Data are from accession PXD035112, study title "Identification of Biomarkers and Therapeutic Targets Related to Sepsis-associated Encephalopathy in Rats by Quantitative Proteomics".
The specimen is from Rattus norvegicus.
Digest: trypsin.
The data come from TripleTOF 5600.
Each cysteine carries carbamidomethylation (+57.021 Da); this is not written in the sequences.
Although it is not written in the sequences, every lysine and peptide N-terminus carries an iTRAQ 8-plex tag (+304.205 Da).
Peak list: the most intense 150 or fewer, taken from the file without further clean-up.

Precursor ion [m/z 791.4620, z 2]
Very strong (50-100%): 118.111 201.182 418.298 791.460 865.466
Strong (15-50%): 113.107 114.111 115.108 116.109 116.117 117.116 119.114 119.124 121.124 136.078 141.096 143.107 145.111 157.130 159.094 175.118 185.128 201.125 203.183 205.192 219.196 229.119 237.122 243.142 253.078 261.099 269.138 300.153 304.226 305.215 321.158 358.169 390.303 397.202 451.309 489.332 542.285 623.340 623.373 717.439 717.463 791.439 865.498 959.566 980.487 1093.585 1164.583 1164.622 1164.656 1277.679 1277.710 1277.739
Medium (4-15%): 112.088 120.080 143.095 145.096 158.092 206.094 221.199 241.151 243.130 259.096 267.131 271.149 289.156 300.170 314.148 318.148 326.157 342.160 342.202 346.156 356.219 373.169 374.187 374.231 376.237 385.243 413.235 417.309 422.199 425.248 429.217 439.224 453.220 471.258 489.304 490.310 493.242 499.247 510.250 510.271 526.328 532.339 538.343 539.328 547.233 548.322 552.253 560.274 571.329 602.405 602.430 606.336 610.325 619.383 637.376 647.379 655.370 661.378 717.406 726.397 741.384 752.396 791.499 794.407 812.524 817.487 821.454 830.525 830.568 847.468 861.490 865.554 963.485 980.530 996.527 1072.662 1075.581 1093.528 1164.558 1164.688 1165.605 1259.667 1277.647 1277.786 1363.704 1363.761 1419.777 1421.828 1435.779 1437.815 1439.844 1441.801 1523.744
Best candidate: LALDIEIATYR, probable, 95%
Mass error: +0.9 ppm
Explained intensity: 40%
Backbone bonds with an ion: 9 of 10
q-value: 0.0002
Precursor neutral mass: 1580.909 Da
Order not shown by the fragments: T9-Y10
Interpreted peaks:
- b1, 418.298
- y7, 865.466
- reporter ion, 118.111
- p(2+), 791.460
- reporter ion, 119.114
- reporter ion, 113.107
- reporter ion, 117.116
- reporter ion, 114.111
- b2, 489.332
- reporter ion, 115.108
- y5, 623.340
- y10, 1164.622
- y1, 175.118
- b4, 717.439
- imm. Y, 136.078
- reporter ion, 116.109
- y8, 980.487
- a1, 390.303
- b6, 959.566
- internal ALD, 300.153
- y9, 1093.585
- y2-NH3, 321.158
- reporter ion, 116.117
- y6, 752.396
- y4, 510.271
- internal IEI, 356.219
- y1-NH3, 158.092
- internal ALDI, 413.235
- b5, 830.525
- imm. R-NH3, 112.088
- y5-NH3, 606.336
- y4-NH3, 493.242
- internal LDI, 342.202
- y7-H2O, 847.468
- y3, 439.224
- y8-NH3, 963.485
- y3-NH3, 422.199
- b3, 602.405
- b5-H2O, 812.524
- b7, 1072.662
- y9-H2O, 1075.581